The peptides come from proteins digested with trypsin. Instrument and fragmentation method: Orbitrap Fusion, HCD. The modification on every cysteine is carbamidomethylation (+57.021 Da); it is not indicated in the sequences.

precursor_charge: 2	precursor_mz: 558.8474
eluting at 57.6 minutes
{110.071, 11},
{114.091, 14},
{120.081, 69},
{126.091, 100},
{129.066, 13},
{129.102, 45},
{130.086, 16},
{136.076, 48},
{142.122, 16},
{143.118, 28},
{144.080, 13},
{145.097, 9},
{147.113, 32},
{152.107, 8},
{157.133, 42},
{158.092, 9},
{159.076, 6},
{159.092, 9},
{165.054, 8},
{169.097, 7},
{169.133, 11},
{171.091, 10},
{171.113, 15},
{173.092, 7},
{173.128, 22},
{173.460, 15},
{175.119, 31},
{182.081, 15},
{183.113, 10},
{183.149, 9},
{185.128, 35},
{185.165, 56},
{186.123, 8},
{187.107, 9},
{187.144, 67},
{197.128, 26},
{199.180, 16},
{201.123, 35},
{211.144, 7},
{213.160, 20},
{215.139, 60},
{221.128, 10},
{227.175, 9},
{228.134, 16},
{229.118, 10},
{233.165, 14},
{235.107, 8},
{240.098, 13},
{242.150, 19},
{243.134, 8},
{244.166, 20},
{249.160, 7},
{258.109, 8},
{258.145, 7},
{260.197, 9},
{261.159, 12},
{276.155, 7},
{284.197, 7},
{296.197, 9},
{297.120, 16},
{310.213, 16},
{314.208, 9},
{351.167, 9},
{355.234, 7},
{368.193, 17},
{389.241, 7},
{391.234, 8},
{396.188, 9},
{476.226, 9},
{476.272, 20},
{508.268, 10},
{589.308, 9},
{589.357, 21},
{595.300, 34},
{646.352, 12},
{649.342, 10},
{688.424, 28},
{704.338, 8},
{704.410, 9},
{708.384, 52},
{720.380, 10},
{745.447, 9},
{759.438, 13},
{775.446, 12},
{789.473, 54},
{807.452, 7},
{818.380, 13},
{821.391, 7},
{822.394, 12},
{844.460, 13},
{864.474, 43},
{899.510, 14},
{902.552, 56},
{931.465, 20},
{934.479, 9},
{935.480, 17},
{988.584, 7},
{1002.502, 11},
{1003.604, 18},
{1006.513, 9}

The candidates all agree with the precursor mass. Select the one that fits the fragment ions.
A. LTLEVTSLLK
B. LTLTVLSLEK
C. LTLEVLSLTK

B, i.e. LTLTVLSLEK.

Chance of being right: 99%
Annotation: y1-H2O at 129.102 | y1-NH3 at 130.086 | y1 at 147.113 | a2 at 187.144 | b2-H2O at 197.128 | b2 at 215.139 | y2-H2O at 258.145 | y2 at 276.155 | int. LTV-H2O at 296.197 | b3-H2O at 310.213 | int. LTV at 314.208 | y3 at 389.241 | y4 at 476.272 | y5 at 589.357 | y6 at 688.424 | y7 at 789.473 | y8 at 902.552 | y9 at 1003.604